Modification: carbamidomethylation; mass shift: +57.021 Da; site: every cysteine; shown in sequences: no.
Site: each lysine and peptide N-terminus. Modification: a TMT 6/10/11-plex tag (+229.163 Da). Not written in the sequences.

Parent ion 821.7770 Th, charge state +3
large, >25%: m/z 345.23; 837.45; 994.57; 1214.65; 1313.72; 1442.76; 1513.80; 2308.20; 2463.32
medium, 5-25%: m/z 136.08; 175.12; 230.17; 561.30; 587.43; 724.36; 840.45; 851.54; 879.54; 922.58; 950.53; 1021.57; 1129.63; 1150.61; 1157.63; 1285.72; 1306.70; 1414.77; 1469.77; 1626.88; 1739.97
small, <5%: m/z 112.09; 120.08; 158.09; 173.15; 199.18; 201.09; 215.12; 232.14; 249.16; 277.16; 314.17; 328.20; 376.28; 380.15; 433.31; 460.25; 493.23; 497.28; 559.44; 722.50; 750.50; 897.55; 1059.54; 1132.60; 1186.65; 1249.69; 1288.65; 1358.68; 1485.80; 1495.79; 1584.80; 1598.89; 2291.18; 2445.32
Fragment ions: y1 175.12; y2 232.14; y3 345.23; y4 460.25; y5 561.30; y6 724.36; y7 837.45; y8 950.53; y9 1021.57; y10 1150.61; y11 1249.69; y12 1306.70; y13 1469.77; y14 1584.80; b1 587.43; b2 750.50; b3 879.54; b4 994.57; b5 1157.63; b6 1214.65; b7 1313.72; b8 1442.76; b9 1513.80; b10 1626.88; b11 1739.97; y1-NH3 158.09; y2-NH3 215.12; y3-NH3 328.20; y10-H2O 1132.60; b9-H2O 1495.79; a1 559.44; a2 722.50; a3 851.54; a5 1129.63; a6 1186.65; a7 1285.72; a8 1414.77; a9 1485.80; a10 1598.89; prec 2463.32; EA internal 201.09; IY-CO internal 249.16; IY internal 277.16; EAI internal 314.17; YTD internal 380.15; IYTD internal 493.23; imm R-NH3 112.09; imm Y 136.08; cleaved tag 230.17
Possible identities: {"KYEDYGVEAIIYTDIGR": "99%"}
Formula: C107[13C]8H177N23[15N]2O34
Matched intensity: 91%
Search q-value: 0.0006
Source protein: 1-(5-phosphoribosyl)-5-[(5-phosphoribosylamino)methylideneamino] imidazole-4-carboxamide isomerase (hisA, Q0K692)
Location: 156-172
Observed mass: 2462.309 Da

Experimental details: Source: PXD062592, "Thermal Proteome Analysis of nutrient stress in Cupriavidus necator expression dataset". Organism of origin: Cupriavidus necator H16. Conditions of this sample: strain: H16; material: cells. The protein sample was treated with trypsin for digestion. Instrument: Q Exactive. Peaks come from MaxQuant's processed lists, in which most multiply charged fragments are given as 1+.